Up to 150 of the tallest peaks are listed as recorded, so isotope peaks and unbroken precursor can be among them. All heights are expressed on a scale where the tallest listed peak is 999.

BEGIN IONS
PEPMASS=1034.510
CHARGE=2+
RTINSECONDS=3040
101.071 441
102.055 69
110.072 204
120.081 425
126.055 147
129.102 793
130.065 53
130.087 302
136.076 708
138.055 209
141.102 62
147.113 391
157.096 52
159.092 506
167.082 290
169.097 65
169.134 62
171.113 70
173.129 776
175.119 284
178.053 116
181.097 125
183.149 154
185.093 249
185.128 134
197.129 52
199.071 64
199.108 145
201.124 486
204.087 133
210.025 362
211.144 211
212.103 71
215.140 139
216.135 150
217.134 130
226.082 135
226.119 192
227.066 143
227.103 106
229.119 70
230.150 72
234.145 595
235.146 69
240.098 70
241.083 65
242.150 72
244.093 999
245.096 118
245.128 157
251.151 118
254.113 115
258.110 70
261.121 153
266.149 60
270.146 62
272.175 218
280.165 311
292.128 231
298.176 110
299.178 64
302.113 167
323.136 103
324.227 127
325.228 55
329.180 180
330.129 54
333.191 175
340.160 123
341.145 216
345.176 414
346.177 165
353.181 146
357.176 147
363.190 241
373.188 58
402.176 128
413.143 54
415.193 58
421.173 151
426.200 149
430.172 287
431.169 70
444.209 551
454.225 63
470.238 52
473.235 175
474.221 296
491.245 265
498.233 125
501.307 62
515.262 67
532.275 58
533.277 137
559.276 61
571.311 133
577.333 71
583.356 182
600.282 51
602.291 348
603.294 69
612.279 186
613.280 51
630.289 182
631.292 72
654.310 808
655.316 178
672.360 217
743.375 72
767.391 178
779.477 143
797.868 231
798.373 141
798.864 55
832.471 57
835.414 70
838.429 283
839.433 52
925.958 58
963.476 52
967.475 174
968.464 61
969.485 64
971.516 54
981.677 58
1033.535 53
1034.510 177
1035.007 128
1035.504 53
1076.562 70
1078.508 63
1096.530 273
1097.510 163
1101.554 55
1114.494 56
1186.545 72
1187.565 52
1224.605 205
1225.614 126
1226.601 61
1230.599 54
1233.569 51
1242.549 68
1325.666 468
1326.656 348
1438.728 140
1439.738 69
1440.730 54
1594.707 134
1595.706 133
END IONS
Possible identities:
1) SIQDWITKEEAIYQESK	probable, 90%
PTMs: none | Molecular formula: C92H142N22O32 | Calculated monoisotopic mass: 2067.0161 Da | Backbone bonds with an ion: 15 of 16 | Source protein: Sperm-associated antigen 17 (SPAG17, Q6Q759) | Location: 856-872 | Protein's organism: Homo sapiens | Measured neutral mass: 2067.005 Da
What each peak is: 147.113 (y1+); 234.145 (y2+); 363.190 (y3+); 491.245 (y4+); 654.310 (y5+); 767.391 (y6+); 838.429 (y7+); 967.475 (y8+); 1096.530 (y9+); 1224.605 (y10+); 1325.666 (y11+); 1438.728 (y12+); 201.124 (b2+); 329.180 (b3+); 444.209 (b4+); 630.289 (b5+); 743.375 (b6+); 1101.554 (b9+); 1230.599 (b10+); 129.102 (y1-H2O+); 130.087 (y1-NH3+); 216.135 (y2-H2O+); 345.176 (y3-H2O+); 473.235 (y4-H2O+); 474.221 (y4-NH3+); 1078.508 (y9-H2O+); 925.958 (y15-NH3++); 426.200 (b4-H2O+); 612.279 (b5-H2O+); 173.129 (a2+); 602.291 (a5+); 1034.510 (precursor++); 185.128 (internal AI); 197.129 (internal IT-H2O); 215.140 (internal IT); 230.150 (internal TK); 240.098 (internal QE-H2O); 242.150 (internal IQ); 244.093 (internal QD); 258.110 (internal QE); 292.128 (internal YQ); 302.113 (internal DW); 330.129 (internal EEA); 357.176 (internal IQD); 421.173 (internal YQE); 430.172 (internal QDW); 101.071 (imm. Q); 102.055 (imm. E); 136.076 (imm. Y); 159.092 (imm. W); 235.146 (y2+ M+1); 245.096 (internal QD M+1); 346.177 (y3-H2O+ M+1); 603.294 (a5+ M+1); 613.280 (b5-H2O+ M+1); 631.292 (b5+ M+1); 655.316 (y5+ M+1); 839.433 (y7+ M+1); 1035.007 (precursor++ M+1); 1035.504 (precursor++ M+2); 1225.614 (y10+ M+1); 1439.738 (y12+ M+1); 1440.730 (y12+ M+2)

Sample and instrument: This one is from Homo sapiens. Sample details: material: ejaculated spermatozoa. The enzyme used for digestion was trypsin. MS2 fragmentation method: HCD.